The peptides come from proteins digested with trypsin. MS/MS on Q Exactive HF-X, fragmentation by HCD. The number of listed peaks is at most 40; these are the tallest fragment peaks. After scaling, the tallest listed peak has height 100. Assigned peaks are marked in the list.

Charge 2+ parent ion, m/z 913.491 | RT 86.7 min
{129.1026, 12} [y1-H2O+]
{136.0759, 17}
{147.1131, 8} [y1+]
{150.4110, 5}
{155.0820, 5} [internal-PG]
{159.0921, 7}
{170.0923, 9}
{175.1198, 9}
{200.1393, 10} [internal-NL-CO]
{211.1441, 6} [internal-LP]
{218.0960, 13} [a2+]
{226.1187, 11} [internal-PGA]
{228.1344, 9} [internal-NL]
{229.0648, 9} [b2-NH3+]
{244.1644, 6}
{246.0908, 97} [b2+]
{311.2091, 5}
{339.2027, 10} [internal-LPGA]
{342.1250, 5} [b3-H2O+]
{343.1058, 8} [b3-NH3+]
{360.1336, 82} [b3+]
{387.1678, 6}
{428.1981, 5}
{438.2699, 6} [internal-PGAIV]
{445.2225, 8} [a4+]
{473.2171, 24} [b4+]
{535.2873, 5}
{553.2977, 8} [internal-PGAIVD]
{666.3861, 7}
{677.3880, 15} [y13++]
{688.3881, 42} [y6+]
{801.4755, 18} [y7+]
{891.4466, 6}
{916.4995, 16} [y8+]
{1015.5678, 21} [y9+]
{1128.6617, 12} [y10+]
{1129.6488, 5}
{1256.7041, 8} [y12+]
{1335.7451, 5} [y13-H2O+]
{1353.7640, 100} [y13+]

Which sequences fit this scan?
1. NMNLPGAIVDLPTLTEK [99%]